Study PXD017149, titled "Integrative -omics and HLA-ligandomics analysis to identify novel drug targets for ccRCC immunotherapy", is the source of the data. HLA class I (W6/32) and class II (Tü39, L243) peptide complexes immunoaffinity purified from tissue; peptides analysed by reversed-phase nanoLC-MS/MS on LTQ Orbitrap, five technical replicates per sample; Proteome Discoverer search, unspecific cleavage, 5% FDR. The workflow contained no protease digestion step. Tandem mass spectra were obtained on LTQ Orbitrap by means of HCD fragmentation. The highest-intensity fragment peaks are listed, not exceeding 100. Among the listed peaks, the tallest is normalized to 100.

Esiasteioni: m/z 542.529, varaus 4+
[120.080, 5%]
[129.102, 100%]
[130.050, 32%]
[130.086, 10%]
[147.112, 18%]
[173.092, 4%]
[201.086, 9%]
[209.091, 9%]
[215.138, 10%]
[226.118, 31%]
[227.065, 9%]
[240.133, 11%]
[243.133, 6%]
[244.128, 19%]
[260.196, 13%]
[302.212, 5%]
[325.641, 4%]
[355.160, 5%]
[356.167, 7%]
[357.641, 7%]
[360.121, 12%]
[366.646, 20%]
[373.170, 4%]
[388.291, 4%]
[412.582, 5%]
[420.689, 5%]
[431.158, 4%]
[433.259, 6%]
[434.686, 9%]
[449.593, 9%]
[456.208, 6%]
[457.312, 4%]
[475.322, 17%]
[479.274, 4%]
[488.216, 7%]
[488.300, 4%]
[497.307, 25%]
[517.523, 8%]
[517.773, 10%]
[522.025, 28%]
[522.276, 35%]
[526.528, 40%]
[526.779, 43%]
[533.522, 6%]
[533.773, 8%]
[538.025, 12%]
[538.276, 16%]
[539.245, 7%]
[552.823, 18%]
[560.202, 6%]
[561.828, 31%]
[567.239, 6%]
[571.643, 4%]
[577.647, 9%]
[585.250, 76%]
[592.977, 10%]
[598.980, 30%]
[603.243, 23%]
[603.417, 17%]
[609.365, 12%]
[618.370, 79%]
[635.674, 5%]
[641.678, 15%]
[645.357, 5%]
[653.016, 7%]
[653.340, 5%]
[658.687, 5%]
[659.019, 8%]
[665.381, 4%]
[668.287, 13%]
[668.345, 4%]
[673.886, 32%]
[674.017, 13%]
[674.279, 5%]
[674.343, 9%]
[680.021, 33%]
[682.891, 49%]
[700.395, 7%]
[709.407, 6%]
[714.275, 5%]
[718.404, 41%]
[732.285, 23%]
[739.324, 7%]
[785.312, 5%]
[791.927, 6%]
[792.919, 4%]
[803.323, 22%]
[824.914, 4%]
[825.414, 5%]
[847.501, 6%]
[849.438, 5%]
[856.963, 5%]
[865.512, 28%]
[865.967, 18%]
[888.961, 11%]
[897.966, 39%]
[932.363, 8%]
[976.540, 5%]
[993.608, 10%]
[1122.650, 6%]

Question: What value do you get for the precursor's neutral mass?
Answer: Applying (m/z − 1.00728) × 4 yields 2166.087 Da.

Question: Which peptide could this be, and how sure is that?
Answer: [+42.0106]-SDKPDM[+15.9949]AEIEKFDKSKLK, very strong

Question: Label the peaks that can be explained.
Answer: y1 at 147.112; y2 at 260.196; y3 at 388.291; y4 at 475.322; y5 at 603.417; y5++ at 302.212; y7 at 865.512; y7++ at 433.259; y8 at 993.608; y8++ at 497.307; y9 at 1122.650; y9++ at 561.828; y10++ at 618.370; y10+++ at 412.582; y11++ at 682.891; y12++ at 718.404; y12+++ at 479.274; y13++ at 791.927; y14++ at 849.438; y15++ at 897.966; y15+++ at 598.980; y16+++ at 641.678; y17+++ at 680.021; b1 at 130.050; b3 at 373.170; b5 at 585.250; b6 at 732.285; b6++ at 366.646; b7 at 803.323; b8 at 932.363; y1-H2O at 129.102; y1-NH3 at 130.086; y4-H2O at 457.312; y7-H2O at 847.501; y8-H2O++ at 488.300; y9-H2O++ at 552.823; y10-H2O++ at 609.365; y11-H2O++ at 673.886; y12-H2O++ at 709.407; y15-CH4SO++ at 865.967; y15-H2O++ at 888.961; b2-H2O at 227.065; b3-H2O at 355.160; b5-H2O at 567.239; b6-CH4SO at 668.287; b6-H2O at 714.275; b6-H2O++ at 357.641; b7-CH4SO at 739.324; b7-H2O at 785.312; prec-CH4SO++++ at 526.528; prec-H2O++++ at 538.025; prec-NH3++++ at 538.276; internal AE-CO at 173.092; internal AE at 201.086; internal EI-CO at 215.138; internal EI at 243.133; internal DK at 244.128; internal PDM[+15.9949] at 360.121; internal PDM[+15.9949]A at 431.158; internal DKPD at 456.208; internal KPDM[+15.9949] at 488.216; internal PDM[+15.9949]AE at 560.202; imm. F at 120.080; prec-CH4SO++++ M+1 at 526.779

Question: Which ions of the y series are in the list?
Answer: y1, y2, y3, y4, y5, y7, y8, y9, y10, y11, y12, y13, y14, y15, y16 and y17.